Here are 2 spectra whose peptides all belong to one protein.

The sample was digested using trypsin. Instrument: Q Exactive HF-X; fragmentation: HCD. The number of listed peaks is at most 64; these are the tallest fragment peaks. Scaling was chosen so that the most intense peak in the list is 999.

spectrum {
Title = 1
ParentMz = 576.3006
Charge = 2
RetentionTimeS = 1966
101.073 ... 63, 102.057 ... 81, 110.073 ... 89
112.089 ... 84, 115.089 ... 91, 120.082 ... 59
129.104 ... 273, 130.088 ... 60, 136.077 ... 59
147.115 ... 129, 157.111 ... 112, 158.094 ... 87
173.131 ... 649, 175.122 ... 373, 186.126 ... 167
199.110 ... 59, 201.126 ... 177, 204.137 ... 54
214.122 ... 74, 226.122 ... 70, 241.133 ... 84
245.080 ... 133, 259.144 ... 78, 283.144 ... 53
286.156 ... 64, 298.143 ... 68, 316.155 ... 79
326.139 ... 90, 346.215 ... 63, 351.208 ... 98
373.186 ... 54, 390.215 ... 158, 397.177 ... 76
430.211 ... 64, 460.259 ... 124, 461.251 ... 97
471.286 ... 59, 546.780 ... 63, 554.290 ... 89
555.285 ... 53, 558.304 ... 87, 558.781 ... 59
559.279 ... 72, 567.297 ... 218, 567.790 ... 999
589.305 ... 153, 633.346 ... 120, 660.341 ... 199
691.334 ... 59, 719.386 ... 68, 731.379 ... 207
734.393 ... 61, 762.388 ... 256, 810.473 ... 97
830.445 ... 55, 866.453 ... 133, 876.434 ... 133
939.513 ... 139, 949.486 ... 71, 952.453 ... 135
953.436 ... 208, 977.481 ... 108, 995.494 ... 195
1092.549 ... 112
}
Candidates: {"REFSLENTR": "99%"}
Assignments: 102.057 = Imm-E, 112.089 = Imm-R-NH3, 120.082 = Imm-F, 157.111 = y1-H2O, 158.094 = y1-NH3, 175.122 = y1, 259.144 = y2-NH3, 286.156 = b2, 373.186 = y3-NH3, 390.215 = y3, 430.211 = b7-NH3++, 567.297 = precursor-H2O++, 567.790 = precursor-NH3++, 633.346 = b5, 719.386 = y6, 734.393 = a6, 762.388 = b6, 866.453 = y7, 876.434 = b7, 949.486 = a8, 977.481 = b8, 995.494 = y8
Further peaks fit a co-eluting peptide: TVDFTENAQK (2+), giving 147.115 = y1, 201.126 = b2, 316.155 = b3, 346.215 = y3, 460.259 = y4, 589.305 = y5, 952.453 = y8

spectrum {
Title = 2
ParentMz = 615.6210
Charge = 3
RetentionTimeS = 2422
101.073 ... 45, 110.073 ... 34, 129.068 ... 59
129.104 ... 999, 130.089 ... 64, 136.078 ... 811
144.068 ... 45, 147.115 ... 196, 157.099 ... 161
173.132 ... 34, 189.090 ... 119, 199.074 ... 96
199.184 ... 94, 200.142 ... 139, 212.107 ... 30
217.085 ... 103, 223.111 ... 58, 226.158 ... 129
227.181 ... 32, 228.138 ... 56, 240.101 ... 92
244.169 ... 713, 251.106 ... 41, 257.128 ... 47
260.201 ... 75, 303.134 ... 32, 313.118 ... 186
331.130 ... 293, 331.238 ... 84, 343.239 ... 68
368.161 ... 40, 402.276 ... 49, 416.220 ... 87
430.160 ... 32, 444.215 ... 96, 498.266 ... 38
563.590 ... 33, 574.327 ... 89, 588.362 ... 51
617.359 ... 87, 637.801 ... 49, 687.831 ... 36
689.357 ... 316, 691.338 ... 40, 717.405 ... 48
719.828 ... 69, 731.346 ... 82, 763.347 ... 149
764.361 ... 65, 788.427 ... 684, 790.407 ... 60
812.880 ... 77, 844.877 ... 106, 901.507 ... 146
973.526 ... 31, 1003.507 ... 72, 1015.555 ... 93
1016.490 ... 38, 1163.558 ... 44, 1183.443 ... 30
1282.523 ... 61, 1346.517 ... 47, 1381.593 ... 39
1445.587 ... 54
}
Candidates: {"GVYSM[+15.9949]QFDHYEEVPK": "99%"}
Assignments: 101.073 = Imm-Q, 110.073 = Imm-H, 129.104 = a2, 130.089 = y1-NH3, 136.078 = Imm-Y, 147.115 = y1, 157.099 = b2, 223.111 = internal-YS-CO, 226.158 = y2-H2O, 244.169 = y2, 251.106 = internal-YS, 343.239 = y3, 563.590 = y13+++, 637.801 = y10-NH3++, 687.831 = y11-CH4SO++, 719.828 = y11++, 731.346 = y12-CH4SO++, 763.347 = y12++, 812.880 = y13-CH4SO++, 844.877 = y13++, 1016.490 = y8, 1163.558 = y9

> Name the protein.
Elongation factor G (fusA, A0A1D2JVD7, Brochothrix thermosphacta).

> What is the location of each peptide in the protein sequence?
REFSLENTR (3-11), GVYSMQFDHYEEVPK (664-678).

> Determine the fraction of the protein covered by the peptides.
Coverage 3% (24/691 residues).